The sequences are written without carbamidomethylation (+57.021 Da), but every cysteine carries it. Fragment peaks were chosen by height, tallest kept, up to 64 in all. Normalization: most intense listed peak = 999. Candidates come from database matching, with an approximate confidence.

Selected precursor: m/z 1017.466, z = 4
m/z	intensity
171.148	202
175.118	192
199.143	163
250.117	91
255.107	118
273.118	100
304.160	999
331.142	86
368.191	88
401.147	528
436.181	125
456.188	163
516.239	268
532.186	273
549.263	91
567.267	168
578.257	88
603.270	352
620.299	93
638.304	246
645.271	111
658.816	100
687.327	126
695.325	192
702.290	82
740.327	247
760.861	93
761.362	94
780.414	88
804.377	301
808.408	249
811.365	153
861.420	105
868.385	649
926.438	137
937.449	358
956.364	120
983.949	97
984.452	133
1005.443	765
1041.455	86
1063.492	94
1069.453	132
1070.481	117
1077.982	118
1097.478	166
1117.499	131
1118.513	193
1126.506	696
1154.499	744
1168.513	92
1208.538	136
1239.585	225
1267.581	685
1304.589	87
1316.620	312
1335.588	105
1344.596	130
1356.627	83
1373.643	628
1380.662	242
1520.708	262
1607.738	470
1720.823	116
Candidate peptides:
- VVACHAGLECGILGTNYPGMDMISFGPTIHGAHSPDER (prob. 99%)
Formula: C174H268N50O55S4 | Calculated monoisotopic mass: 4065.8594 Da | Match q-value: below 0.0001 | Neutral mass: 4065.835 Da
Fragment matches: 175.118 y1, 304.160 y2, 516.239 y4, 603.270 y5, 740.327 y6, 811.365 y7, 868.385 y8, 1005.443 y9, 1316.620 y12, 658.816 y12++, 1373.643 y13, 687.327 y13++, 1520.708 y14, 760.861 y14++, 1607.738 y15, 804.377 y15++, 1720.823 y16, 926.438 y17++, 983.949 y18++, 1077.982 y20++, 1126.506 y21++, 199.143 b2, 567.267 b5, 638.304 b6, 695.325 b7, 808.408 b8, 937.449 b9, 1097.478 b10, 1154.499 b11, 1267.581 b12, 1380.662 b13, 1356.627 y13-NH3, 1117.499 y21-H2O++, 1335.588 y25-NH3++, 620.299 b6-H2O, 171.148 a2, 780.414 a8, 1239.585 a12, 255.107 int GTN-H2O, 273.118 int GTN, 331.142 int VAC, 401.147 int PGMD, 436.181 int GTNY, 532.186 int PGMDM, 645.271 int PGMDMI, 761.362 y14++ isotope, 984.452 y18++ isotope

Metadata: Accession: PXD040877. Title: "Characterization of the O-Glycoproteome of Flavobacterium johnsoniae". Source species: Flavobacterium johnsoniae UW101. Experimental condition: strain: UW101; material: soluble fraction; extract: SDS-PAGE gel bands, trypsin digest. Proteolytic enzyme: trypsin. Note that the instrument was Orbitrap Fusion Lumos.